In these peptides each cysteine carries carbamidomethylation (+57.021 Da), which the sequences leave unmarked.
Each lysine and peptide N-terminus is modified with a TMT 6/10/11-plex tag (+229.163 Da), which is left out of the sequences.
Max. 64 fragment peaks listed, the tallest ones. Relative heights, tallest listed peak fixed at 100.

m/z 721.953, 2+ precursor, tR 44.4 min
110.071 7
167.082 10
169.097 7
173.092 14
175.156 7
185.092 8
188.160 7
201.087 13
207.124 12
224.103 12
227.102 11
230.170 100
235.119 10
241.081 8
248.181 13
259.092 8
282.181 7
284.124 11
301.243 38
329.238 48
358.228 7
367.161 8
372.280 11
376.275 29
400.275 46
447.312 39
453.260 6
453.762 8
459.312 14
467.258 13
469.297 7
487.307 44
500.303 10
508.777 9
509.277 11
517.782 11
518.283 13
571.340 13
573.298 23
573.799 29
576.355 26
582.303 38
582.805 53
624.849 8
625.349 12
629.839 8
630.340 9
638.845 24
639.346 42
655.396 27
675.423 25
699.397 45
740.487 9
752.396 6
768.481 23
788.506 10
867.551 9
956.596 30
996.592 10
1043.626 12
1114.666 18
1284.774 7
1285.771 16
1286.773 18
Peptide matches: {"VASPAIVEAK": "99%"}
Modified residues: only the fixed ones | Molecular formula: C60[13C]8H117N13[15N]2O18 | Calculated mass: 1441.8910 Da | Backbone bonds with an ion: 8 of 9 | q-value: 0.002 | Neutral mass: 1441.891 Da
Identified fragments: 230.170 is whole tag, 282.181 is internal PAI, 301.243 is a(1), 329.238 is b(1), 372.280 is a(2), 376.275 is y(1), 400.275 is b(2), 447.312 is y(2), 459.312 is a(3), 469.297 is b(3)-H2O, 487.307 is b(3), 576.355 is y(3), 655.396 is b(5), 675.423 is y(4), 740.487 is a(6), 768.481 is b(6), 788.506 is y(5), 867.551 is b(7), 956.596 is y(7), 996.592 is b(8), 1043.626 is y(8), 1114.666 is y(9)

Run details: Protein digestion was performed with trypsin.